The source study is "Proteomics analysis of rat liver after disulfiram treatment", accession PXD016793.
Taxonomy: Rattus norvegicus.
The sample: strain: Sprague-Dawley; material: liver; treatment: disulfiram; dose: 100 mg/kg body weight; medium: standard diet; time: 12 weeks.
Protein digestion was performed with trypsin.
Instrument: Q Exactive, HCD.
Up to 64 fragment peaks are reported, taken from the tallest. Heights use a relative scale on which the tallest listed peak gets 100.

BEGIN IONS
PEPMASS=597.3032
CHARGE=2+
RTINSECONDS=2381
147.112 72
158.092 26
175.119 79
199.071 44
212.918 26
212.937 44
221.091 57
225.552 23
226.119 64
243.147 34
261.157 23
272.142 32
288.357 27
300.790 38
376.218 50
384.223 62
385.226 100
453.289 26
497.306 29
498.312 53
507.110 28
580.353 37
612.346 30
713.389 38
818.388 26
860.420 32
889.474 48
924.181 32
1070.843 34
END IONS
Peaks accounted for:
147.112	y1
221.091	b2
376.218	y3
612.346	y5
713.389	y6
818.388	b7
860.420	y7
Top candidate: YGIM(ox)THVTQK
Conf.: confident, 99%
Competing matches: nothing close
Theoretical neutral mass: 1192.5910 Da
Share of listed intensity explained: 25%
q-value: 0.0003
Protein's organism: Rattus norvegicus
Precursor neutral mass: 1192.592 Da